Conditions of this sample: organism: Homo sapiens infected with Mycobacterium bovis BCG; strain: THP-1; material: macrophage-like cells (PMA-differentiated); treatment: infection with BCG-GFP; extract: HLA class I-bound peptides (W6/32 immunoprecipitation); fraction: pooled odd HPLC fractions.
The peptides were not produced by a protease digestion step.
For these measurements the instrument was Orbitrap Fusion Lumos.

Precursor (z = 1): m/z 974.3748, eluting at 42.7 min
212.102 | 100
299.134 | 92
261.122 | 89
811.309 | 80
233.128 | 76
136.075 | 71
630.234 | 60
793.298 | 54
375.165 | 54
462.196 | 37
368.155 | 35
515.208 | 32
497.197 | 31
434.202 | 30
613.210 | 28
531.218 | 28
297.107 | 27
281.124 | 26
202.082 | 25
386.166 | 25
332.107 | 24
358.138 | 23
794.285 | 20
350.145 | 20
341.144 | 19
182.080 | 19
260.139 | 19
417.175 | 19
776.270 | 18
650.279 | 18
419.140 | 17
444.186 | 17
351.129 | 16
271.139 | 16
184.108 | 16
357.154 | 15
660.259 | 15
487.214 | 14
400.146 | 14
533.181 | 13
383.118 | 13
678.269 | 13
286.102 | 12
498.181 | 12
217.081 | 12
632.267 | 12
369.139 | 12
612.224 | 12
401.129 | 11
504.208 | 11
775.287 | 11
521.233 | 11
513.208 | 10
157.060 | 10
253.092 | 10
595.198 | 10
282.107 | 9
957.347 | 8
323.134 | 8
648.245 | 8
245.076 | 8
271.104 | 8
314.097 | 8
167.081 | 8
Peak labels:
m/z 182.080: y(1) +Y
m/z 297.107: y(2) +D
m/z 811.309: y(7)
m/z 261.122: b(2) +YP
m/z 375.165: b(3) +N
m/z 462.196: b(4) +S
m/z 678.269: b(6) +SE
m/z 793.298: b(7) +D
m/z 794.285: y(7)-NH3
m/z 444.186: b(4)-H2O
m/z 531.218: b(5)-H2O
m/z 660.259: b(6)-H2O
m/z 775.287: b(7)-H2O
m/z 776.270: b(7)-NH3
m/z 233.128: a(2)
m/z 434.202: a(4)
m/z 650.279: a(6)
m/z 957.347: prec-NH3
m/z 281.124: internal PNS-H2O
m/z 299.134: internal PNS
m/z 314.097: internal SED-H2O
m/z 332.107: internal SED
m/z 386.166: internal PNSS
m/z 419.140: internal SSED
m/z 515.208: internal PNSSE
m/z 630.234: internal PNSSED
m/z 136.075: immonium Y
First choice: YPNSSEDY - very high
PTMs: none | Chemical formula: C42H55N9O18 | Calculated monoisotopic mass: 973.3665 Da | Backbone bonds with an ion: 6 of 7 | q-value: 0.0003 | Order not fixed by the main ion series: S5-E6